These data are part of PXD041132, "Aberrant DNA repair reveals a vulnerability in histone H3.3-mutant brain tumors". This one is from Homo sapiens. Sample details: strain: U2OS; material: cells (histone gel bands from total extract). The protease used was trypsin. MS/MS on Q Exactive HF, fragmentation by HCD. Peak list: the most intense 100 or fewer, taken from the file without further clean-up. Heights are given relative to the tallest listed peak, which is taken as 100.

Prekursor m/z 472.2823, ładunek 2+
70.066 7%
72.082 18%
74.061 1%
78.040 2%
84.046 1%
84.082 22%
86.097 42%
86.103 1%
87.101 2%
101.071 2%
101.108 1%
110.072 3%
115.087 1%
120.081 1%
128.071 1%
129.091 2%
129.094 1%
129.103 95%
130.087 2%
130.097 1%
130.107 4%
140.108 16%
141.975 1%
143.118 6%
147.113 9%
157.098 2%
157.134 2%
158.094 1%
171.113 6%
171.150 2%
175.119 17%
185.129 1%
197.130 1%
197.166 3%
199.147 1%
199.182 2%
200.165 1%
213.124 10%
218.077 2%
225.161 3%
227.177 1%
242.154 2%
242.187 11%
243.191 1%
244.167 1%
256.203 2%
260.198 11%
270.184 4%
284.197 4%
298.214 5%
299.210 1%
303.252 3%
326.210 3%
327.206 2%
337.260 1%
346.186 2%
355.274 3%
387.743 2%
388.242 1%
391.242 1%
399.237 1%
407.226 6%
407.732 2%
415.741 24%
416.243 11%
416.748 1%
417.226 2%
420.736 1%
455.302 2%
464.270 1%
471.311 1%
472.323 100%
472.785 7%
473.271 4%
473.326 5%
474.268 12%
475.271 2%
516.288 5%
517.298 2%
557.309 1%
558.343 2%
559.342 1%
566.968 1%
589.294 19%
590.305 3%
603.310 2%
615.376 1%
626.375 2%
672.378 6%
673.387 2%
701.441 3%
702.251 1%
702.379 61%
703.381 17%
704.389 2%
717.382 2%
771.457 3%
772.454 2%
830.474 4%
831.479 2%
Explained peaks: 84.082 imm(K-NH3), 86.097 imm(L/I), 87.101 imm(L/I) M+1, 101.108 imm(K), 158.094 y1-NH3, 175.119 y1, 225.161 b2-NH3, 242.187 b2, 243.191 b2 M+1, 337.260 b3-H2O, 355.274 b3, 407.226 y6-NH3++, 407.732 y6-NH3++ M+1, 415.741 y6++, 416.243 y6++ M+1, 416.748 y6++ M+2, 474.268 y3, 475.271 y3 M+1, 589.294 y4, 702.379 y5, 703.381 y5 M+1, 704.389 y5 M+2, 830.474 y6, 831.479 y6 M+1
Top hit: LKLDK(prop)DR (highly likely, 90%)
Formula: C41H74N12O13
Bonds covered: 5 of 6
Observed mass: 942.550 Da
Order taken from the database: K5-D6